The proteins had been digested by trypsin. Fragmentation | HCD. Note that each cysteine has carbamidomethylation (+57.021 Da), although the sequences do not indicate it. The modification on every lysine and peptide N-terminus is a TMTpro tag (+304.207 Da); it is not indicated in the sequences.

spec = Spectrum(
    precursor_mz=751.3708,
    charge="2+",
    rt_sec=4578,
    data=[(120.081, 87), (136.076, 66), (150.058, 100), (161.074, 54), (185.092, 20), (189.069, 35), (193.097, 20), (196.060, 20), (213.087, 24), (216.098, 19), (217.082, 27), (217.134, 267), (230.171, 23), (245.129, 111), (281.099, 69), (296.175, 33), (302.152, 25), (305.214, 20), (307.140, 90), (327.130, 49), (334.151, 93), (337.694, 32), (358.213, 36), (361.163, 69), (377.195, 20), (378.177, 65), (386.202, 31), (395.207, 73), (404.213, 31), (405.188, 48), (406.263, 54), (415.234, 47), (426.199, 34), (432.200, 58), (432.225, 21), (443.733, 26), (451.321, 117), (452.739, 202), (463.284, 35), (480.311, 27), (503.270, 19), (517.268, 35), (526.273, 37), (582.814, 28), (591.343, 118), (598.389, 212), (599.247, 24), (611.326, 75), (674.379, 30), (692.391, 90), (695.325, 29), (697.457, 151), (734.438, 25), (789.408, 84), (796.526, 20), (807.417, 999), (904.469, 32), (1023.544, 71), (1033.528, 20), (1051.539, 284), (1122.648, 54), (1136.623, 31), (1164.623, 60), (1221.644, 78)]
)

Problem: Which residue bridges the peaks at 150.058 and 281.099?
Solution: It works out to 131.041, which fits methionine (M) (residue mass 131.040).

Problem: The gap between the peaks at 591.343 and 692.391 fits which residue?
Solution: Between the peaks lies a gap of 101.048, matching threonine (T), for which the residue mass is 101.048.

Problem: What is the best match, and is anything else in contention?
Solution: TGQTDPFLGMM
Confidence in the match: 99%
Next best: nothing close

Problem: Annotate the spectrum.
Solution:
807.417  b5
1051.539  b7
217.134  internal PF-CO
591.343  b3
245.129  internal PF
150.058  y1
692.391  b4
120.081  F immonium
789.408  b5-H2O
1221.644  b9
1023.544  a7
281.099  y2
1164.623  b8
161.074  internal GM-CO
406.263  b1
415.234  internal PFLG
358.213  internal PFL
463.284  b2
189.069  internal GM
904.469  b6
1136.623  a8
674.379  b4-H2O
695.325  y6
217.082  internal TD
302.152  internal LGM
213.087  internal DP
305.214  cleaved tag
1033.528  b7-H2O
185.092  internal DP-CO